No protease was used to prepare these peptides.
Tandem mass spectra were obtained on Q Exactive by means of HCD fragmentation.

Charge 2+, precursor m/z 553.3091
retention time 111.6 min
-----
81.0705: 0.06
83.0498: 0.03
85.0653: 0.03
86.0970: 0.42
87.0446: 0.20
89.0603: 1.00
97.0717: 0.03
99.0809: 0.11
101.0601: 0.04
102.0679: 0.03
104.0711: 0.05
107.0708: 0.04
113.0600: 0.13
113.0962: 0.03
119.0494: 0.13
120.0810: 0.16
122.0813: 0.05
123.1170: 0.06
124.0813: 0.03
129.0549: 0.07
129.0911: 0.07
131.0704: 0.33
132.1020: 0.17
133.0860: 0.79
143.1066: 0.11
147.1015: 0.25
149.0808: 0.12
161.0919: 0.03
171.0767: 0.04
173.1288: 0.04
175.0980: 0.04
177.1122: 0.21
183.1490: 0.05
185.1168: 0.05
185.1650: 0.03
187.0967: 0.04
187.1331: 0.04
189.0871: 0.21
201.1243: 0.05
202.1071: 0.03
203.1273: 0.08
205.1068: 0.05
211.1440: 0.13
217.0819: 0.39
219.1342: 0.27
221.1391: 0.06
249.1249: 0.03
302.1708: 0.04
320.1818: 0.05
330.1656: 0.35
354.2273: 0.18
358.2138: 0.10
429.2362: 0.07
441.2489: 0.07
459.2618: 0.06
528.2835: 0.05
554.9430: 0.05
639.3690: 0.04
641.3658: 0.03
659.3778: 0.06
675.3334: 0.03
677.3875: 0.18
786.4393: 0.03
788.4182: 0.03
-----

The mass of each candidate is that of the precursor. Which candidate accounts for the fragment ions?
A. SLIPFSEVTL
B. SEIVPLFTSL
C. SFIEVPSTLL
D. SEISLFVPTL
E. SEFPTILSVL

B. Matched ions (b and y): 2 for A, 9 for B, 1 for C, 3 for D and 4 for E.

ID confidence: 0.99
Peak assignments: imm(L/I) = 86.0970 | imm(F) = 120.0810 | y1 = 132.1020 | a2 = 189.0871 | y2-H2O = 201.1243 | b2 = 217.0819 | y2 = 219.1342 | a3 = 302.1708 | y3 = 320.1818 | b3 = 330.1656 | int. PLF = 358.2138 | b4 = 429.2362 | int. PLFT = 459.2618 | b6 = 639.3690 | y6-H2O = 659.3778 | y6 = 677.3875 | b7 = 786.4393